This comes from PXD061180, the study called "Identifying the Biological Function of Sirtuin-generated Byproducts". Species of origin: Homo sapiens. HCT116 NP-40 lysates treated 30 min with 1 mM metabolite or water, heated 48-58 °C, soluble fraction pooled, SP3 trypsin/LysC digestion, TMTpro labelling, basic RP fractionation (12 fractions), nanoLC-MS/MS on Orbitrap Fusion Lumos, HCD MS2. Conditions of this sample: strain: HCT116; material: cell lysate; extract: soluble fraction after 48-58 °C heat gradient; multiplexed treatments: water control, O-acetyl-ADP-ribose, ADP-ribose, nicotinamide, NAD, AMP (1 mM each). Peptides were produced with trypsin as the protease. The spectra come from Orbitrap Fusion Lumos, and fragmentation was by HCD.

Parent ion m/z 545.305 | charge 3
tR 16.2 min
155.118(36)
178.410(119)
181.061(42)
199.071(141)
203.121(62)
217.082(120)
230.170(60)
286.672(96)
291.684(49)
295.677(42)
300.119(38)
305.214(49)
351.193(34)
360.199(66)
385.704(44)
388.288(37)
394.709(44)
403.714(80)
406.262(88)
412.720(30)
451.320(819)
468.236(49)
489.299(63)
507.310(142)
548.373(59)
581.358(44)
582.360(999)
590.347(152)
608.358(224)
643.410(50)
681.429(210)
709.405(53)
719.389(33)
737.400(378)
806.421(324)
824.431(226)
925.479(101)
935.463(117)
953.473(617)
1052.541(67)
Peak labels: y1 +K[TMTpro] = 451.32, y2 +M = 582.36, y2^2 = 291.68, y3 +V = 681.43, b1 +[TMTpro]-T = 406.26, b2 +T = 507.31, b3 +T = 608.36, b4 +E = 737.40, b5 +S = 824.43, b6 +E = 953.47, b7 +V = 1052.54, b2-H2O = 489.30, b3-H2O = 590.35, b4-H2O = 719.39, b5-H2O = 806.42, b6-H2O = 935.46, a4 = 709.41, a6 = 925.48, internal ES-H2O = 199.07, internal ES = 217.08, tag ion = 305.21
Best match: [TMTpro]-TTTESEVMK[TMTpro]
How sure: confident
Not ruled out: none
Neutral mass: 1632.893 Da | Residues whose order the peaks leave open: none